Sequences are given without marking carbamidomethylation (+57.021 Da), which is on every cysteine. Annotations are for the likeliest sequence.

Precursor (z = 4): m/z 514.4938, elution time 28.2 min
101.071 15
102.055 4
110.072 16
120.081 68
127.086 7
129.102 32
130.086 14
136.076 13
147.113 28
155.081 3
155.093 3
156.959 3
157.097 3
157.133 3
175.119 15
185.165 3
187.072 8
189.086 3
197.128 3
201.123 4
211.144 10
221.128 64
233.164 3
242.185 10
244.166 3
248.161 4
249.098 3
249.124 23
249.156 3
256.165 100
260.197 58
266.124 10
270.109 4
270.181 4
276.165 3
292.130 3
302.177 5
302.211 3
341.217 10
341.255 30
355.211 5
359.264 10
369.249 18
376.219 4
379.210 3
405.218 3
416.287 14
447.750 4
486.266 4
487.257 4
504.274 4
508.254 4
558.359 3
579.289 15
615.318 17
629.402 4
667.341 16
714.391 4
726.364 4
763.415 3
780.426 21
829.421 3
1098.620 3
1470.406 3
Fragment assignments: y1 (175.119), y2 (276.165), y5 (615.318), y6 (714.391), y7 (829.421), b2 (266.124), b3 (379.210), b4 (508.254), b5 (579.289), b6 (726.364), y4-NH3++ (249.124), b2-NH3 (249.098), Q immonium (101.071), E immonium (102.055), H immonium (110.072), F immonium (120.081)
Best hit: HQIEAFQAGEDDVTTHTR, probability 99%
Modified residues: none | Theoretical neutral mass: 2053.9453 Da | Matched intensity: 27% | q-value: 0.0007 | Species: Phaeodactylum tricornutum | Neutral mass: 2053.946 Da | Residues the ladder does not order: H1-Q2, Q7-D11, T14-H16

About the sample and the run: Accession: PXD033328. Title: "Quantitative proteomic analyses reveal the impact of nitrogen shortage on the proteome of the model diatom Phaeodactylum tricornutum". organism=Phaeodactylum tricornutum. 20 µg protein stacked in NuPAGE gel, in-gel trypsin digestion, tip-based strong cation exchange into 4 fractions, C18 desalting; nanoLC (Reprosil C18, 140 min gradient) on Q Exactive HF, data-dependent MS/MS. Sample details: strain: Pt1 CCMP2561; material: cells; time: 7 days. The protein sample was treated with trypsin for digestion. Instrument used: Q Exactive HF. Fragmentation used: HCD.